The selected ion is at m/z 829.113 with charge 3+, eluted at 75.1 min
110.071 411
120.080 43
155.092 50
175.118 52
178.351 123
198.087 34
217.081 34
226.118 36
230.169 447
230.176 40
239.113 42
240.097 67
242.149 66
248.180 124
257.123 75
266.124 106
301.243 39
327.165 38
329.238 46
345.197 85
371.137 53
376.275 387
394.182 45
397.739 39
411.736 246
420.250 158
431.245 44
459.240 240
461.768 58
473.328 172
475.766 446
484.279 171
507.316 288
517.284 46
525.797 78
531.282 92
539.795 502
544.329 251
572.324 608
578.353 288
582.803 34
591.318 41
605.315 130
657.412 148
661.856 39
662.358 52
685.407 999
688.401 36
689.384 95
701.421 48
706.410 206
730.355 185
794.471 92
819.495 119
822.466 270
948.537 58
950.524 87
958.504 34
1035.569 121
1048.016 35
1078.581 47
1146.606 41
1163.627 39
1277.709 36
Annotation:
m/z 110.07: H immonium
m/z 217.08: int(SE)
m/z 230.17: tag ion
m/z 242.15: int(LQ)
m/z 257.12: int(QQ)
m/z 266.12: int(HQ)
m/z 345.20: b1
m/z 376.28: y1
m/z 394.18: int(HQQ)
m/z 411.74: b5^2+
m/z 431.25: a2
m/z 459.24: b2
m/z 475.77: b6^2+
m/z 507.32: y2
m/z 531.28: b7-NH3^2+
m/z 539.80: b7^2+
m/z 544.33: a3
m/z 572.32: b3
m/z 578.35: y3
m/z 605.32: b8^2+
m/z 657.41: a4
m/z 661.86: b9^2+
m/z 662.36: b9^2+ 13C
m/z 685.41: b4
m/z 688.40: y4-H2O
m/z 689.38: y4-NH3
m/z 706.41: y4
m/z 794.47: a5
m/z 819.50: y5
m/z 822.47: b5
m/z 948.54: y6
m/z 950.52: b6
m/z 1035.57: y7
m/z 1078.58: b7
m/z 1146.61: y8-NH3
m/z 1163.63: y8
Call: [TMT6plex]-DNLLHQQMLQSEIQAMK[TMT6plex] (prob. 0.99)
Share of listed intensity explained: 79%
Backbone bonds with an ion: 16 of 16
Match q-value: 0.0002
Protein match: Protein-tyrosine kinase 6 (PTK6, Q13882)
Neutral mass: 2484.317 Da

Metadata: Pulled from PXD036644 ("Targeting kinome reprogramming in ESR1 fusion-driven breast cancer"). The study's record names Homo sapiens and Mus musculus. Recorded for this sample: material: patient-derived xenograft tumor; clinical group: ER-positive breast cancer; fraction: 05. The protein sample was treated with trypsin for digestion. Note that the data were acquired on LTQ Orbitrap with HCD fragmentation.